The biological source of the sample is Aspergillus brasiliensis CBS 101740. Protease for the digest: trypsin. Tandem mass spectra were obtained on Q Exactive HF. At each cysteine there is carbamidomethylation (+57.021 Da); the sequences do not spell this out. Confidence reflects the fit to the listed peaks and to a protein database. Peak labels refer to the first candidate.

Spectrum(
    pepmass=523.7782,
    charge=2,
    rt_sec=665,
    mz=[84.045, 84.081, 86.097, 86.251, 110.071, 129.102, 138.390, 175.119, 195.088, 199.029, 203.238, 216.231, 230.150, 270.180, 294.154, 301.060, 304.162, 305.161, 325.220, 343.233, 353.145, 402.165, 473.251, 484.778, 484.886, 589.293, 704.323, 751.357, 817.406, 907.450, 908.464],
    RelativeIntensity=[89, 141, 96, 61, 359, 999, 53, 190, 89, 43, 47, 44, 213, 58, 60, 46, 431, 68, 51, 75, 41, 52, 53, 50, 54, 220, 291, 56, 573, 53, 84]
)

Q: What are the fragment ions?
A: 817.406 y7 | 304.162 y2 | 704.323 y6 | 589.293 y5 | 230.150 b2 | 175.119 y1 | 84.081 immonium K-NH3 | 86.097 immonium L/I | 84.045 immonium E-H2O | 343.233 b3 | 473.251 y8²⁺ | 402.165 y3-NH3 | 325.220 b3-H2O

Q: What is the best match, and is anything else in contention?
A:
- TKLDAVDER (confidence 99%)

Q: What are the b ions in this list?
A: b2 and b3.

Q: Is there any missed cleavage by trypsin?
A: 1 found, after K2.

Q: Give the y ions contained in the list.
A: y1, y2, y5, y6, y7 and y8.